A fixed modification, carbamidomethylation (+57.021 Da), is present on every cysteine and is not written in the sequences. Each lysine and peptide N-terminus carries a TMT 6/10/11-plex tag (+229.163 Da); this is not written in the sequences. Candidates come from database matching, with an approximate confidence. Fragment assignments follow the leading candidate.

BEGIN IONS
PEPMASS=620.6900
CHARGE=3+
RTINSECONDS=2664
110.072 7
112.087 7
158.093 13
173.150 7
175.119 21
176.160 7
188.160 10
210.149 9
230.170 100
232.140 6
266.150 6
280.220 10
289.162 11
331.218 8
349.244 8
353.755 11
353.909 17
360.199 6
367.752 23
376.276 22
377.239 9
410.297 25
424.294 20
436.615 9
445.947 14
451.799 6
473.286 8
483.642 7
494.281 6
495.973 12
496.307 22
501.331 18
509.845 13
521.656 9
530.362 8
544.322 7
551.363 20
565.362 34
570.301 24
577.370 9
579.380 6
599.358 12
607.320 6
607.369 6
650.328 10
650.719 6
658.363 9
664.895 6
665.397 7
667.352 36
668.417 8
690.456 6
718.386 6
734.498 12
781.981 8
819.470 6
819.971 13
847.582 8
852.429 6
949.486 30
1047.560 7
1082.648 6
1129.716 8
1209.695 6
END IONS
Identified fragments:
y(1) +R	175.12
y(2) +G	232.14
b(1) +F	377.24
b(2) +K	734.50
b(2)^2	367.75
b(3) +L	847.58
b(3)^2	424.29
b(5)^2 +PG	501.33
b(6) +Q	1129.72
b(6)^2	565.36
y(1)-NH3	158.09
y(6)-CH4SO	570.30
y(7)-CH4SO	667.35
y(9)-CH4SO	852.43
y(10)-CH4SO	949.49
a(1)	349.24
prec-CH4SO^3	599.36
PPA internal	266.15
imm. R-NH3	112.09
intact tag	230.17
Putative peptide: FKLPGQPPASM[Oxidation]GR
How sure: 0.99
Molecular formula: C78[13C]8H140N20[15N]2O21S; Calculated mass: 1859.0493 Da; Error: -0.6 ppm; Intensity explained: 49%; Cleavages seen: 7 of 12; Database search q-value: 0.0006; Protein: Rab GDP dissociation inhibitor beta (Gdi2, Q61598); Protein positions: 56-68

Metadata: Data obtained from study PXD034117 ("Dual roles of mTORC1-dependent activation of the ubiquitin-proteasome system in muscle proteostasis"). The sample is from Mus musculus. The sample: material: skeletal muscle. Enzymatic digestion was performed using trypsin. The measurements were made on Q Exactive HF.